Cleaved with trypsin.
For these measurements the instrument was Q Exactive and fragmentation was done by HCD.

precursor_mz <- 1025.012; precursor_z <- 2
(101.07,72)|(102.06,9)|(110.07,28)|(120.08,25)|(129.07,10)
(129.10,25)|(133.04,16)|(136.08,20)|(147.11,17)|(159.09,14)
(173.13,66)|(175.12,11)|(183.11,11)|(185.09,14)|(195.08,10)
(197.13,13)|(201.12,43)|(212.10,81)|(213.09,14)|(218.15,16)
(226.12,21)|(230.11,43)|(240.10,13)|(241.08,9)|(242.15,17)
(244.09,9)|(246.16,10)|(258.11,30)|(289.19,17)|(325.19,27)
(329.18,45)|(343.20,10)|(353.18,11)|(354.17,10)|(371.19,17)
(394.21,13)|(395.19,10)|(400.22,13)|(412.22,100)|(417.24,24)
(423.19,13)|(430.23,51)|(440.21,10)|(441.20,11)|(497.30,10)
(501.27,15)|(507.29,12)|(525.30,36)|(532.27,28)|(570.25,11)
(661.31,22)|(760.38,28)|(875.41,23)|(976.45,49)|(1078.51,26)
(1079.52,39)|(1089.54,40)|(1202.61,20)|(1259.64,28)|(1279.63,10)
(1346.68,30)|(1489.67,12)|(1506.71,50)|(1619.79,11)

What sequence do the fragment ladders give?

Neutral precursor mass: 2048.009 Da, from m/z 1025.012 at charge 2+.

We read the y series from the C-terminus, starting from water plus a proton (19.018):
y1 147.11: +128.09 = K
y2 218.15: +71.04 = A
y3 289.19: +71.04 = A
y4 417.24: +128.05 = Q
y5 532.27: +115.03 = D
y6 661.31: +129.04 = E
y7 760.38: +99.07 = V
y8 875.41: +115.03 = D
y9 976.45: +101.04 = T
y10 1089.54: +113.09 = L/I
y12 1259.64: +170.10 = a gap (could be A + V, or G + L/I, in either order)
y13 1346.68: +87.04 = S
y14 1506.71: +160.03 = C(+57.02)
y15 1619.79: +113.08 = L/I
The whole peptide (MH+) lies 429.23 above the last y ion, matching a gap that this step does not resolve

b series | from N-terminus | start H+ (1.007):
b2 201.12: +200.11 = a gap (could be L/I + S, or T + V, in either order)
b3 329.18: +128.06 = Q
b4 430.23: +101.05 = T

Combined: (200.11 Da)QTLC[Carbamidomethyl]S(170.10 Da)LTDVEDQAAK. These steps give only the mass of each gap. L is written for L/I.

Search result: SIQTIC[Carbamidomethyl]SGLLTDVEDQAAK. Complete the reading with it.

The gap of 200.11 is SI, calculated 200.116.
The gap of 170.10 is GL, calculated 170.106.
Peptide mass: 2048.010 Da (calculated).

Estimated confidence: 0.99
Annotated peaks: imm. Q 101.07; imm. E 102.06; y1-H2O 129.10; imm. C(cam) 133.04; y1 147.11; a2 173.13; b2-H2O 183.11; b2 201.12; int(QT-H2O) 212.10; y2 218.15; int(QT) 230.11; int(IQ) 242.15; int(DQ) 244.09; y3 289.19; int(IQT-H2O) 325.19; b3 329.18; int(IQT) 343.20; y4-NH3 400.22; b4-H2O 412.22; y4 417.24; b4 430.23; b5-H2O 525.30; y5 532.27; y6 661.31; y7 760.38; y8 875.41; y9 976.45; y10 1089.54; y12 1259.64; y13 1346.68; y14-NH3 1489.67; y14 1506.71; y15 1619.79